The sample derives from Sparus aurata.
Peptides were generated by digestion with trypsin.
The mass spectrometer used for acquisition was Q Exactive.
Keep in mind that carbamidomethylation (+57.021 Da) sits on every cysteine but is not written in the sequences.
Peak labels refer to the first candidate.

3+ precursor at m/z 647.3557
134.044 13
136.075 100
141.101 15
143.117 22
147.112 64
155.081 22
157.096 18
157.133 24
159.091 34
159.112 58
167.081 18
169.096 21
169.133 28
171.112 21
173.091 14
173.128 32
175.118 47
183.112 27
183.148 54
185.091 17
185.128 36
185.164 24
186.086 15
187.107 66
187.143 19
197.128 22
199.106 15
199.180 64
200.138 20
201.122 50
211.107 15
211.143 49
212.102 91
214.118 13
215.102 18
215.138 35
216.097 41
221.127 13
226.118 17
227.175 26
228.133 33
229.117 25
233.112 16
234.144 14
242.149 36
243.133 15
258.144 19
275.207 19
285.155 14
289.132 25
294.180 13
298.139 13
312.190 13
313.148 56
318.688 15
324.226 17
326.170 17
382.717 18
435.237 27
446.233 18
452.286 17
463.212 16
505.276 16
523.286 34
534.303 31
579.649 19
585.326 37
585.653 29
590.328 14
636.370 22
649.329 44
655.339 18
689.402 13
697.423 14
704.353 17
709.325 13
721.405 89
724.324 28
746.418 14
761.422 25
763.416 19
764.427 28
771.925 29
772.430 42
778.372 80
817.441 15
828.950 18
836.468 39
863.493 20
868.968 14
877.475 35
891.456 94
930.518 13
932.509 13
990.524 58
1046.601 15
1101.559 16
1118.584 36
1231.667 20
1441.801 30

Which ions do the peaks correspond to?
{"147.112": "y1", "159.112": "a2", "169.096": "b2-H2O", "187.107": "b2", "275.207": "y2", "294.180": "internal TPL-H2O", "312.190": "internal TPL", "313.148": "internal PNT", "324.226": "internal PLL", "435.237": "y3", "446.233": "y7++", "452.286": "internal PLLQ", "523.286": "internal PNTPL", "534.303": "y4", "636.370": "internal PNTPLL", "649.329": "y5", "721.405": "y12++", "763.416": "y13-NH3++", "771.925": "y13++", "772.430": "y13++ M+1", "778.372": "y6", "828.950": "y14++", "868.968": "y15-NH3++", "877.475": "y15++", "891.456": "y7", "932.509": "b9-H2O", "990.524": "y8", "1101.559": "y9-NH3", "1118.584": "y9", "1231.667": "y10", "1441.801": "y12"}

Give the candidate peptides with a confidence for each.
1. VSPNTPLLQVLEDVCKK, 0.99

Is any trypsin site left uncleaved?
1 altogether: after K16.

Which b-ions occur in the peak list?
b2.

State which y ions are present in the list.
y1, y2, y3, y4, y5, y6, y7, y8, y9, y10, y12, y13, y14 and y15.